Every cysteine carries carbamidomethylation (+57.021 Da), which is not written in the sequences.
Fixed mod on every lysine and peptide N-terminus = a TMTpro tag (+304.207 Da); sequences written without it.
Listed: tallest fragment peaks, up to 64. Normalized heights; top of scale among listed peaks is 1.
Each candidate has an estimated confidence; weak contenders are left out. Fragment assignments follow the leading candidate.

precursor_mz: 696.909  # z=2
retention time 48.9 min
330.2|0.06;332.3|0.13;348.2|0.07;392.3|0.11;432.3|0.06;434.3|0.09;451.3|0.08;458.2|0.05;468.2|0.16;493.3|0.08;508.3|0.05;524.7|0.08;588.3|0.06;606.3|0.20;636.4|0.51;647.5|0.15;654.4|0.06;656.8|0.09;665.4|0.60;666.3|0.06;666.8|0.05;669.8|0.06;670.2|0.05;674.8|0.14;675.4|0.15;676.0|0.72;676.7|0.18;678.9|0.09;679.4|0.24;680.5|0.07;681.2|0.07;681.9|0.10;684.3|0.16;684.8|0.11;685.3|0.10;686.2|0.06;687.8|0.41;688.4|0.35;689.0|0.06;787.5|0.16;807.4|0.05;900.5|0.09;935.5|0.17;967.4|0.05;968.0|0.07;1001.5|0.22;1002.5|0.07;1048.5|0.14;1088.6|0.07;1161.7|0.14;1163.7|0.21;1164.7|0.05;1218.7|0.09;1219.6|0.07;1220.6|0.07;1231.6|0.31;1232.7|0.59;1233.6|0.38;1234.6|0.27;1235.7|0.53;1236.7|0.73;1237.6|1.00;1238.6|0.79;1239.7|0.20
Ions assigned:
665.4	a4
687.8	prec-H2O++
1001.5	y9
606.3	b3
935.5	b6
787.5	y7
675.4	b4-H2O
1161.7	b8
1048.5	b7
392.3	b1
900.5	y8
1218.7	b9
493.3	b2
1002.5	y9 M+1
1219.6	b9 M+1
588.3	b3-H2O
458.2	y4
807.4	b5
Best match: STLSNQLLGR
Certainty: 0.90
Other contenders: nothing close
Share of listed intensity explained: 23%
Bonds covered: 8 of 9
Protein match: GTPase Era, mitochondrial (ERAL1, O75616)
Precursor neutral mass: 1391.803 Da

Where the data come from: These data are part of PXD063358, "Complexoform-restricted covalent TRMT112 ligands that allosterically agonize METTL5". The material is from Homo sapiens. Digestion protease: trypsin. Fragmentation was done with CID. Fragments were measured at unit resolution, so match them within 0.5 m/z.